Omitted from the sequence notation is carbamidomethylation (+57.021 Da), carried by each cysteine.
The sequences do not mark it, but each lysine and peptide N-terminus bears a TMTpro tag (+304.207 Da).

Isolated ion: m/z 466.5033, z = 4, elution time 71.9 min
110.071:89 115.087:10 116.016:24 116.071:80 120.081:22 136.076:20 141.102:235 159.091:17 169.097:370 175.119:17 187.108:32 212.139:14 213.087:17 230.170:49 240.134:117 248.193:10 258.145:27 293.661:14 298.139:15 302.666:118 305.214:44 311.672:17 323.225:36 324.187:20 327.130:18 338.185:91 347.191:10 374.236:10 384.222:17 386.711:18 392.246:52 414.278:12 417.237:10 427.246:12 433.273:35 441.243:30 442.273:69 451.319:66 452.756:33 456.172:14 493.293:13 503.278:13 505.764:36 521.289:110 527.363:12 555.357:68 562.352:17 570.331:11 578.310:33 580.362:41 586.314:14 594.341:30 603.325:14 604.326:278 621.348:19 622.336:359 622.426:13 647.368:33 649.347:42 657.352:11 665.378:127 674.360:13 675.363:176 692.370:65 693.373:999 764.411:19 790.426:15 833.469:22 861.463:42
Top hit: HLPDNECIEK (probable)
Modified residues: only the fixed ones; Calculated monoisotopic mass: 1861.9853 Da; Bond coverage: 7 of 9; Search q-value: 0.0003; From protein: Arginine--tRNA ligase, cytoplasmic (RARS1, P54136); Position in protein: 144-153; Order taken from the database: P3-D4, C7-I8
Ions assigned: immonium H = 110.071, b1 = 442.273, b2 = 555.357, y1 = 451.319, cleaved tag = 305.214, y2 = 580.362, b6 2+ = 505.764, b5 2+ = 441.243, y2-H2O = 562.352, b4 2+ = 384.222, a1 = 414.278, a2 = 527.363, y4 2+ = 427.246

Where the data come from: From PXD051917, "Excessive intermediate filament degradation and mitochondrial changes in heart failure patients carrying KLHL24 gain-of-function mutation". The sample is from Homo sapiens. Peptides were produced with trypsin as the protease. The spectra come from Orbitrap Exploris 480, and fragmentation was by HCD.